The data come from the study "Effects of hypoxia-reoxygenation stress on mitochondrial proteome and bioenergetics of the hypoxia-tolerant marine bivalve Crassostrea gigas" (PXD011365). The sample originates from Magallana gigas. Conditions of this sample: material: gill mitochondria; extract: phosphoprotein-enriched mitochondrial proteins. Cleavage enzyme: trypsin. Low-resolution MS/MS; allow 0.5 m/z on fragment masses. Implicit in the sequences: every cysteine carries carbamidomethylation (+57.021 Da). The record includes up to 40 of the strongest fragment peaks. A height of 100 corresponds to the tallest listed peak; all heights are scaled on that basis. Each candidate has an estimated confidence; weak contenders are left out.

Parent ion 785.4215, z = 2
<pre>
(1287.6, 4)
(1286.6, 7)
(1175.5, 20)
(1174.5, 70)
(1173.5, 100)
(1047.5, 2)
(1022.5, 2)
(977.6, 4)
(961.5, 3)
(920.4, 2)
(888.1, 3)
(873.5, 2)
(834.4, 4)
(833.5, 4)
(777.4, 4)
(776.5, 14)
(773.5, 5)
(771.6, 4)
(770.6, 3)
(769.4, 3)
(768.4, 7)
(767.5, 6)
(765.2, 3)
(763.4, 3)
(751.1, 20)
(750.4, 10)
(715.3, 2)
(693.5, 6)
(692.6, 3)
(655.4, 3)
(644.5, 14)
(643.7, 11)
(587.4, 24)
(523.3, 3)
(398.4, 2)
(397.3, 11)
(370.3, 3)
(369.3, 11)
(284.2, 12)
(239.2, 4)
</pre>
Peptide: LAVIPDQFYYNVK 99%
Modified residues: none; Error: +2.9 ppm; Intensity explained: 68%; Bonds covered: 6 of 12; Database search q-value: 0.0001; Precursor neutral mass: 1568.828 Da
Annotation: 284.2 (b3) | 369.3 (a4) | 397.3 (b4) | 398.4 (b4 isotope) | 523.3 (y4) | 587.4 (y9 2+) | 643.7 (y10 2+) | 693.5 (y11 2+) | 776.5 (p-H2O 2+) | 833.5 (y6) | 961.5 (y7) | 1047.5 (b9) | 1173.5 (y9) | 1174.5 (y9 isotope) | 1286.6 (y10) | 1287.6 (y10 isotope)